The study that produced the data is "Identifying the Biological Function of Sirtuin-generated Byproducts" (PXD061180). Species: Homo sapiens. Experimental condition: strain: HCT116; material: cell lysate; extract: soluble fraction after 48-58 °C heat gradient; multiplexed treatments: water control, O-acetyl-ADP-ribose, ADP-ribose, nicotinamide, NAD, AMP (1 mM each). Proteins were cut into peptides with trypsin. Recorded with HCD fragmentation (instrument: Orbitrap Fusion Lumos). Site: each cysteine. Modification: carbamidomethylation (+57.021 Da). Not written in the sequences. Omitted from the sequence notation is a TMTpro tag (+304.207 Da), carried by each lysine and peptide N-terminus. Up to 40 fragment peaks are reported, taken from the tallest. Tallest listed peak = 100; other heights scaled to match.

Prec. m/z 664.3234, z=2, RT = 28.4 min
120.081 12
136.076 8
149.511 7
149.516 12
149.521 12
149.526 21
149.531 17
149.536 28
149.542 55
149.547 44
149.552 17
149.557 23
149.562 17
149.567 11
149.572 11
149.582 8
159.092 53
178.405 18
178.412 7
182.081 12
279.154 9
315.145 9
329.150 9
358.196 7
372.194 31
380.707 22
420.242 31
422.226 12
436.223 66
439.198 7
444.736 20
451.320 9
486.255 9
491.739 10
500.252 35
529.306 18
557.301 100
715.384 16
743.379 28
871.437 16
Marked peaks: immonium F (120.081) | immonium Y (136.076) | immonium W (159.092) | y1 (182.081) | int. WQ (315.145) | y2 (329.150) | b1 (420.242) | b4^2 (436.223) | y3-H2O (439.198) | b5-NH3^2 (491.739) | b5^2 (500.252) | a2 (529.306) | b2 (557.301) | a3 (715.384) | b3 (743.379) | b4 (871.437)
Candidate: DHWQQFY [very strong]
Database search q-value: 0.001
Protein match: F-box only protein 2 (FBXO2, Q9UK22)
Neutral mass: 1326.632 Da
Termini: one end was not made by the enzyme